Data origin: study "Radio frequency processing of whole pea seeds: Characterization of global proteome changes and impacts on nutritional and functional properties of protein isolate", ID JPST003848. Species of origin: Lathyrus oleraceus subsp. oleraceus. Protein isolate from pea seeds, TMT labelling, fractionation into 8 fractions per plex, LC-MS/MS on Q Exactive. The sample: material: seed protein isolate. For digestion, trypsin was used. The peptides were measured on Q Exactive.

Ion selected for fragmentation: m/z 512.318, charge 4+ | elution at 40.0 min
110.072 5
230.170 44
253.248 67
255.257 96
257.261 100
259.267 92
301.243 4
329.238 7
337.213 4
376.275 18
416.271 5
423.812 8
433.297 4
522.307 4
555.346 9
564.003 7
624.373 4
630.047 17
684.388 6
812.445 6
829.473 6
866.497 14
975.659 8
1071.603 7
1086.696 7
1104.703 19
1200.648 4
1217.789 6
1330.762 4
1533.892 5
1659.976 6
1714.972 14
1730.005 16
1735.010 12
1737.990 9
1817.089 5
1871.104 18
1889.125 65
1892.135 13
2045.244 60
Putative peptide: (+229.16)-VSREQIEELK(+229.16)K(+229.16) (highly likely, 90%)
Modified residues: a TMT 6/10/11-plex tag on the N-terminus, a TMT 6/10/11-plex tag on K10 and a TMT 6/10/11-plex tag on K11
Calculated monoisotopic mass: 2045.2453 Da
Matched intensity: 20%
Bonds covered: 7 of 10
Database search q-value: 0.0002
Source protein: Convicilin (cvc, Q9M3X6)
Residues: 385-395
Neutral mass: 2045.243 Da
Interpreted peaks: 230.170: intact tag; 301.243: a1; 329.238: b1; 376.275: y1; 416.271: b2; 423.812: y3^2+; 555.346: b3-17; 684.388: b4-17; 812.445: b5-17; 829.473: b5; 975.659: y4; 1071.603: b7; 1086.696: y5-18; 1104.703: y5; 1200.648: b8; 1217.789: y6